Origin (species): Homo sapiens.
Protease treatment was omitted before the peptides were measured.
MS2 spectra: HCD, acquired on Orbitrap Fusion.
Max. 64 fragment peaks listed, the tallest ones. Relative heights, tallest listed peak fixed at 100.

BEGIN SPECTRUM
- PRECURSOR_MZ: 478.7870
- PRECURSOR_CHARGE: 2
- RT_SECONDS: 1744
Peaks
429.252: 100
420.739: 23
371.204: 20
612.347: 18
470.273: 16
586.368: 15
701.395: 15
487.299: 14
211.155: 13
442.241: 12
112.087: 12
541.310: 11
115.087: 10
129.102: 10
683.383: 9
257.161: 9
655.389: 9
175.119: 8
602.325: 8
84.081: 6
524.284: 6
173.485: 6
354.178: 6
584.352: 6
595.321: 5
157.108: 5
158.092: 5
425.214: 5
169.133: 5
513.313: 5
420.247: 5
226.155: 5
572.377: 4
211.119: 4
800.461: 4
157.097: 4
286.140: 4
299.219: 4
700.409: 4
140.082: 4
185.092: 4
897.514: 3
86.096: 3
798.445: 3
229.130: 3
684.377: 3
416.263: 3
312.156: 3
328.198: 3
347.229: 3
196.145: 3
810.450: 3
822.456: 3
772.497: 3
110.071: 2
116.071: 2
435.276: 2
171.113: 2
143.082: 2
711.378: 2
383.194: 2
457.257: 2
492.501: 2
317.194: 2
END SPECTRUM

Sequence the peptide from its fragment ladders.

Precursor m/z 478.7870 at 2+ works out to 955.559 Da neutral mass.

The y-ion series, read from the C-terminus, with a start of 19.018 (water plus a proton):
y ion 416.263: +397.245 = a stretch that the mass alone does not identify
y ion 586.368: +170.105 = tentatively A + V, or G + L/I, order unknown
y ion 701.395: +115.027 = D
y ion 800.461: +99.066 = V
Between the last y ion and the whole peptide (MH+): 156.11 = R

Take a proton (1.007) as the start and read the b series from the N-terminus:
b ion 371.204: +370.197 = a stretch that the mass alone does not identify
b ion 442.241: +71.037 = A
b ion 541.310: +99.069 = V
b ion 612.347: +71.037 = A
b ion 683.383: +71.036 = A
Gap between the last b ion and the whole peptide (MH+, less water): 255.17 = tentatively R + V, order unknown

Together the steps give RVDAVAA<255.17>, with each open stretch written as its mass.

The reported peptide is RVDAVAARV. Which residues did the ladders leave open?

- RV: calculated 255.170, observed 255.17
Calculated mass 955.556 Da; observed 955.559 Da.

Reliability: secure, 99%
What each peak is:
112.09: imm(R-NH3)
257.16: y2-NH3
286.14: internal VDA
328.20: y3-NH3
354.18: b3-NH3
371.20: b3
416.26: y4
420.25: b8 2+
425.21: b4-NH3
442.24: b4
470.27: precursor-NH3 2+
513.31: a5
524.28: b5-NH3
541.31: b5
584.35: a6
586.37: y6
595.32: b6-NH3
612.35: b6
655.39: a7
683.38: b7
701.40: y7
800.46: y8
822.46: b8-NH3